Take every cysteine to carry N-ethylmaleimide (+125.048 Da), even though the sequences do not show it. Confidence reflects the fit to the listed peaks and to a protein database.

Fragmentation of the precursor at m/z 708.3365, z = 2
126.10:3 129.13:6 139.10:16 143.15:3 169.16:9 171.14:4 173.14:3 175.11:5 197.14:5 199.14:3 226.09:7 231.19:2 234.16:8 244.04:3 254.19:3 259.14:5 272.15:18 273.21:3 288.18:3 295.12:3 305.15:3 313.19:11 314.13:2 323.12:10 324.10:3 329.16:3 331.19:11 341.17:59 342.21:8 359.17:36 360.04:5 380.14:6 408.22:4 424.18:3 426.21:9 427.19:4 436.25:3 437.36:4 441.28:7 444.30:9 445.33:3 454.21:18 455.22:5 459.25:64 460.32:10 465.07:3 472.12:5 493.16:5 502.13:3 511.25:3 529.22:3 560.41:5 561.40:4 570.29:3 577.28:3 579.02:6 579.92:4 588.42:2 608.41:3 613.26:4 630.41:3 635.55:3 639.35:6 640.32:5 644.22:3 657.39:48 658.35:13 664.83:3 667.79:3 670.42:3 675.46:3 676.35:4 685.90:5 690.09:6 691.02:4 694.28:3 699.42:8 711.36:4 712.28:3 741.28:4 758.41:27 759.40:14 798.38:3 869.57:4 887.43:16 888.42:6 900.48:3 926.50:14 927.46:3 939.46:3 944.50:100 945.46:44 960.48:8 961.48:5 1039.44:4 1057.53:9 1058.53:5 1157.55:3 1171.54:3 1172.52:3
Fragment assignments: 139.10 b2-18 | 234.16 y2 | 244.04 a3 | 254.19 b3-18 | 272.15 b3 | 288.18 y3-17 | 305.15 y3 | 331.19 a4 | 341.17 b4-18 | 359.17 b4 | 360.04 b4 13C | 441.28 y5-18 | 444.30 y9^2 or a5 | 454.21 b5-18 | 459.25 y5 | 460.32 y5 13C | 511.25 b6-18 | 529.22 b6 | 560.41 y6 | 639.35 y7-18 | 657.39 y7 | 758.41 y8 | 887.43 y9 | 888.42 y9 13C | 926.50 y10-18 | 939.46 b10-18 | 944.50 y10 | 945.46 y10 13C | 1057.53 y11 | 1058.53 y11 13C
Peptide call: [Acetyl]-GGDSIGETPTPGASK (80%)

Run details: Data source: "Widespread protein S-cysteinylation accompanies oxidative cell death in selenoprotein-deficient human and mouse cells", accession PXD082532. Species listed for the study: Homo sapiens and Mus musculus. Conditions of this sample: extract: in-gel tryptic digest. The peptides result from digestion with trypsin. For these measurements the instrument was Orbitrap Fusion Lumos and fragmentation was done by HCD. Fragments were measured at unit resolution, so match them within 0.5 m/z.